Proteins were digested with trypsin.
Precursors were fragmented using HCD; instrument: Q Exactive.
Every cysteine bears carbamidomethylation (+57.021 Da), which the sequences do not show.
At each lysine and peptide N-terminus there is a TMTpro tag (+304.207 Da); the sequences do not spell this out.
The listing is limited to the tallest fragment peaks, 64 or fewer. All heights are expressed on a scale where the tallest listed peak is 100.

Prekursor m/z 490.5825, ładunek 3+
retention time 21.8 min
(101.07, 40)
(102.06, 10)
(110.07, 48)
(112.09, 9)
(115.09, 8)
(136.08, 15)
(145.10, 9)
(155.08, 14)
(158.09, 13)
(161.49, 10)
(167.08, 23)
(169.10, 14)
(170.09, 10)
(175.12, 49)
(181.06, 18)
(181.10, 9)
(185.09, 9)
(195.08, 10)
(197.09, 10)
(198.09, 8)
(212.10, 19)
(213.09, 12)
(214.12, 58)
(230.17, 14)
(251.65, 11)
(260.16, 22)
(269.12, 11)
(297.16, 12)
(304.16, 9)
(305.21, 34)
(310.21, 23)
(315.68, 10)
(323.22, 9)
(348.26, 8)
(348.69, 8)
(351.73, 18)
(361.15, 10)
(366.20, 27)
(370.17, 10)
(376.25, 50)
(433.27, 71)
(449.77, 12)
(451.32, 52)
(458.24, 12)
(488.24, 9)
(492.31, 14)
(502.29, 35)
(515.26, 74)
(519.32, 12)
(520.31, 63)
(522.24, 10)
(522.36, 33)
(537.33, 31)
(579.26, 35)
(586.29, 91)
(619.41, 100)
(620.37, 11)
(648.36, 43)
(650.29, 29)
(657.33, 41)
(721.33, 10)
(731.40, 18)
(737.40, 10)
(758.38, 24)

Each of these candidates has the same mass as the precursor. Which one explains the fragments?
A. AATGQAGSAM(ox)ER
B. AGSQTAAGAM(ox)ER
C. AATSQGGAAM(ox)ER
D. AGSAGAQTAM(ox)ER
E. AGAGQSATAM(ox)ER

Option B: AGSQTAAGAM(ox)ER. Ion matches (b and y): 4 for A, 10 for B, 5 for C, 7 for D and 5 for E.

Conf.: almost certain, 99%
Fragment matches:
- immonium Q, 101.07
- immonium E, 102.06
- immonium R-NH3, 112.09
- y1-NH3, 158.09
- y1, 175.12
- y2, 304.16
- cleaved tag, 305.21
- a1, 348.26
- b1, 376.25
- b2, 433.27
- y4-CH4SO, 458.24
- a3, 492.31
- b3-H2O, 502.29
- y5-CH4SO, 515.26
- b3, 520.31
- y4, 522.24
- y5, 579.26
- y6-CH4SO, 586.29
- a4, 620.37
- b4, 648.36
- y6, 650.29
- y7-CH4SO, 657.33
- y7, 721.33
- b5-H2O, 731.40
- y8-CH4SO, 758.38